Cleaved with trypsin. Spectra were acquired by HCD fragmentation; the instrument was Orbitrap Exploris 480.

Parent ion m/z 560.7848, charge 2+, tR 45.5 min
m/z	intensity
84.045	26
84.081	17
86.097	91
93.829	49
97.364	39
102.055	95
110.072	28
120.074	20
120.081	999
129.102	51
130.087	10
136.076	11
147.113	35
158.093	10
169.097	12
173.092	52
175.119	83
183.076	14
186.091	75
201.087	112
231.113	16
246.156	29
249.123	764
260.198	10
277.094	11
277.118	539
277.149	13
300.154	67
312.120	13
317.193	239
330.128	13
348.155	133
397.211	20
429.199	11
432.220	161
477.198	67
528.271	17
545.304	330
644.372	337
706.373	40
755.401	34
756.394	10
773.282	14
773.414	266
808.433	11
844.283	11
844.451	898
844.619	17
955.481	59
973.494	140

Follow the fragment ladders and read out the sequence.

At charge 2+, a precursor m/z of 560.7848 gives a neutral mass of 1119.555 Da.

y series (read from the C-terminus; start 19.018, water plus a proton):
y1 175.119: +156.101 = R
y2 246.156: +71.037 = A
y3 317.193: +71.037 = A
y4 432.220: +115.027 = D
y5 545.304: +113.084 = L/I
y6 644.372: +99.068 = V
y7 773.414: +129.042 = E
y8 844.451: +71.037 = A
y9 973.494: +129.043 = E
Remaining mass between the last y ion and MH+: 147.07 = F

Series: b; read from: N-terminus; start: a proton (1.007):
b2 277.118: +276.111 = tentatively E + F, order unknown
b3 348.155: +71.037 = A
b4 477.198: +129.043 = E

The peptide in the match is FEAEVLDAAR, at 1119.556 Da by calculation. Note that the steps do not separate L from I.

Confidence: confident, 99%
Ion assignments:
| m/z | ion |
|---|---|
| 120.08 | imm. F |
| 844.45 | y(8) |
| 249.12 | a(2) |
| 277.12 | b(2) |
| 644.37 | y(6) |
| 545.30 | y(5) |
| 773.41 | y(7) |
| 317.19 | y(3) |
| 432.22 | y(4) |
| 973.49 | y(9) |
| 348.16 | b(3) |
| 201.09 | internal-EA |
| 102.06 | imm. E |
| 86.10 | imm. L/I |
| 175.12 | y(1) |
| 477.20 | b(4) |
| 300.15 | internal-AEV |
| 955.48 | y(9)-H2O |
| 173.09 | internal-EA-CO |
| 755.40 | y(7)-H2O |
| 246.16 | y(2) |
| 84.05 | imm. E-H2O |
| 183.08 | internal-EA-H2O |
| 330.13 | internal-EAE |
| 312.12 | internal-EAE-H2O |
| 429.20 | internal-EAEV |
| 756.39 | y(7)-NH3 |
| 158.09 | y(1)-NH3 |